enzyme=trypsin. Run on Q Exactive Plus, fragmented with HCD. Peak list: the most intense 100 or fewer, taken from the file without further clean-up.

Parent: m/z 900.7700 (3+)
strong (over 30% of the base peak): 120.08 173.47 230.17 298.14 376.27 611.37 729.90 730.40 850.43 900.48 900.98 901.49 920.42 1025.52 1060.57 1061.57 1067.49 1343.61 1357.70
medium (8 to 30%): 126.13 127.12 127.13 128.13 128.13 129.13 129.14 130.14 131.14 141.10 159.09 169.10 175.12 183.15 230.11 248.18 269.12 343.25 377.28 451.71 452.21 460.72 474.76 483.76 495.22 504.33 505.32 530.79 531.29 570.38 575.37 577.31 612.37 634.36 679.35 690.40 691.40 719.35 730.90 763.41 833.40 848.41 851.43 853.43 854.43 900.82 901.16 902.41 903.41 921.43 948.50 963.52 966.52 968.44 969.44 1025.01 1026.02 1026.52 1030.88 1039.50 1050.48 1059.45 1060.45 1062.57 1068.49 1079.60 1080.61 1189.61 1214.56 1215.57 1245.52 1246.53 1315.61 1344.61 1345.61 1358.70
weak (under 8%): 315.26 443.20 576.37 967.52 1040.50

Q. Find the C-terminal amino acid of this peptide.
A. Lysine, written K.

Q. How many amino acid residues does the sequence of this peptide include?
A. 20 amino acid residues.

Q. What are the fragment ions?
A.
120.08 immonium F
126.13 reporter ion
127.12 reporter ion
127.13 reporter ion
128.13 reporter ion
128.13 reporter ion
129.13 reporter ion
129.14 reporter ion
130.14 reporter ion
131.14 reporter ion
230.17 tag ion
298.14 int(EPA)
376.27 y1
377.28 y1 13C
505.32 y2
530.79 y7^2+
531.29 y7^2+ 13C
634.36 y3
679.35 y10^2+
719.35 b5
763.41 y4
833.40 b6
850.43 y5
851.43 y5 13C
902.41 b7-H2O
903.41 b7-H2O 13C
920.42 b7
921.43 b7 13C
963.52 y6
1039.50 y16-H2O^2+
1060.57 y7
1061.57 y7 13C
1062.57 y7 13C2
1067.49 b8
1068.49 b8 13C
1189.61 y8
1214.56 b9
1215.57 b9 13C
1315.61 a10
1343.61 b10
1344.61 b10 13C
1345.61 b10 13C2
1357.70 y10
1358.70 y10 13C

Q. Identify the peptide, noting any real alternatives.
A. {"[+229.1629]-SSSNNNSFFEPAEPLSEEEK[+229.1629]": 0.99}

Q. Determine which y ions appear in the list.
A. y1, y2, y3, y4, y5, y6, y7, y8 and y10.